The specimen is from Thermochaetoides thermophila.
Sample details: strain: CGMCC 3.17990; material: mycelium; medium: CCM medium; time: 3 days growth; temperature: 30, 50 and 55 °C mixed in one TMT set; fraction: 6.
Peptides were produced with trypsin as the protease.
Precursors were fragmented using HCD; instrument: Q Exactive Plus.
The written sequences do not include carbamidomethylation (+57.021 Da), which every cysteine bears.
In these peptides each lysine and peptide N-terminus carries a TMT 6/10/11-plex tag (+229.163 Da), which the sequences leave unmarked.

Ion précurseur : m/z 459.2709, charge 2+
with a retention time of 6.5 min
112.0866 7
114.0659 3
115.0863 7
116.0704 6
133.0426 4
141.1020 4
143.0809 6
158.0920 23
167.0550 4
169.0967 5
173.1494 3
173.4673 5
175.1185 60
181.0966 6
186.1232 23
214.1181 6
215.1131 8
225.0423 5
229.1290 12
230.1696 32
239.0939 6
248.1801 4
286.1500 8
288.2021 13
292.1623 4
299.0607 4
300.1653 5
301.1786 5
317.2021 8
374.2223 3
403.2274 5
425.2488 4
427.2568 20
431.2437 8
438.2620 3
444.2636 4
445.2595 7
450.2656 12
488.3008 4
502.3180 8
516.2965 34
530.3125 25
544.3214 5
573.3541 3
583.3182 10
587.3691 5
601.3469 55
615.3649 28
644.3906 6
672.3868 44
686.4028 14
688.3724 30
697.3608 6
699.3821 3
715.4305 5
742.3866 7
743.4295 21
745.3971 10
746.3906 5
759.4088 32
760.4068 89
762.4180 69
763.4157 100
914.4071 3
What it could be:
1) SGAAVAGR (0.99)
Modifications: only the fixed ones
Chemical formula: C35[13C]4H69N12[15N]O12
Error: -2.3 ppm
Intensity explained: 35%
Measured neutral mass: 916.527 Da
Assigned peaks: 112.09 (Imm-R-NH3) | 158.09 (y1-NH3) | 175.12 (y1) | 215.11 (y2-NH3) | 230.17 (intact tag) | 286.15 (y3-NH3) | 301.18 (y7(2+)) | 317.20 (b1) | 374.22 (b2) | 445.26 (b3) | 450.27 (prec-H2O(2+)) | 488.30 (a4) | 516.30 (b4) | 544.32 (y6) | 587.37 (a5) | 601.35 (y7) | 615.36 (b5) | 686.40 (b6) | 715.43 (a7) | 743.43 (b7)